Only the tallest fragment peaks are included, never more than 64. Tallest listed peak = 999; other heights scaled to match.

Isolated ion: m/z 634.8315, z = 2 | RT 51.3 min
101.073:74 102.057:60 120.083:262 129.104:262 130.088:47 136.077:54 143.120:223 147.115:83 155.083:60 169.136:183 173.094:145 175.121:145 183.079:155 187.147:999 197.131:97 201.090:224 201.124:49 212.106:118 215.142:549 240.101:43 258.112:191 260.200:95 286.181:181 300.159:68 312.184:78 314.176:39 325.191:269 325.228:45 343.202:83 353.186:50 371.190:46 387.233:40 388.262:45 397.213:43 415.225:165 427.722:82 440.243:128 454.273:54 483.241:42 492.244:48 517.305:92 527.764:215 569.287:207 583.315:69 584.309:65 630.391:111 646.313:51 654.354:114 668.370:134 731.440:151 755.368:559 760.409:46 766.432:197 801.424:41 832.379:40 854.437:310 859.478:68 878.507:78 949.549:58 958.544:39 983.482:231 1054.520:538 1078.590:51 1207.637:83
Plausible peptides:
- TLAEVWEQHR, probability 0.99
Mass error: +13.8 ppm
Backbone bonds with an ion: 9 of 9
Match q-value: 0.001
Protein: Mannose-6-phosphate isomerase (manA, A0AAW9JL77)
Observed mass: 1267.648 Da
Assignments: 175.121 y1 | 312.184 y2 | 440.243 y3 | 569.287 y4 | 755.368 y5 | 854.437 y6 | 427.722 y6^2+ | 983.482 y7 | 492.244 y7^2+ | 1054.520 y8 | 527.764 y8^2+ | 584.309 y9^2+ | 215.142 b2 | 286.181 b3 | 415.225 b4 | 483.241 y7-H2O^2+ | 197.131 b2-H2O | 397.213 b4-H2O | 187.147 a2 | 173.094 int. AE-CO | 183.079 int. AE-H2O | 201.090 int. AE | 240.101 int. EQ-H2O | 258.112 int. EQ | 300.159 int. AEV | 314.176 int. LAE | 101.073 Q immonium | 102.057 E immonium

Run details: Sample conditions: material: bacterial cells; medium: meat simulation medium; time: exponential growth phase. Proteins were digested with trypsin. Mass spectrometer Q Exactive HF-X, fragmentation HCD.